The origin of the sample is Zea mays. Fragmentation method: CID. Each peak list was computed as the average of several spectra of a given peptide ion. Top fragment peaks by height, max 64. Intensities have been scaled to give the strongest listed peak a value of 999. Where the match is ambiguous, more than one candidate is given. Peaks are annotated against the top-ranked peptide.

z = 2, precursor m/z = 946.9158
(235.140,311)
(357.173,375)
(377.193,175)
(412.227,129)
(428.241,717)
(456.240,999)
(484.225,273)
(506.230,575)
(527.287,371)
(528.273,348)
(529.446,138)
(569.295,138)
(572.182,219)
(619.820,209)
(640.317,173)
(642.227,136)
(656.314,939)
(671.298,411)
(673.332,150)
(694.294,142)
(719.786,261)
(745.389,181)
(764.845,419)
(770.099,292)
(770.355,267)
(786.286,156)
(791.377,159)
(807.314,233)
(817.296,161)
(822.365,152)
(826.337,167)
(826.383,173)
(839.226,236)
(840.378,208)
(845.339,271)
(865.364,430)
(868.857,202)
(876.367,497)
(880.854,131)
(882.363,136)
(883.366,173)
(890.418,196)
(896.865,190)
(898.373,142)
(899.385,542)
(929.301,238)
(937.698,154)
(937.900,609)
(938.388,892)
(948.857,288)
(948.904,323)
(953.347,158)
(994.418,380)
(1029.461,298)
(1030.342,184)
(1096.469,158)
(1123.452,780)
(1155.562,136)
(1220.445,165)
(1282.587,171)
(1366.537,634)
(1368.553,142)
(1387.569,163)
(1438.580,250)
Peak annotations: 357.173 b4, 377.193 y3, 428.241 a5, 456.240 b5, 506.230 y4, 527.287 b6, 656.314 b7, 770.355 b8, 826.337 y14++, 865.364 y7, 882.363 b9-NH3, 899.385 b9, 937.900 precursor-H2O++, 938.388 precursor-NH3++, 994.418 y8, 1123.452 y9, 1220.445 y10-NH3, 1366.537 y11, 1387.569 b13
Plausible peptides:
1. AAVDVAENEETEEEETK - 99%
Mods: none
Chemical formula: C76H121N19O37
Theoretical neutral mass: 1891.8171 Da
Matched intensity: 49%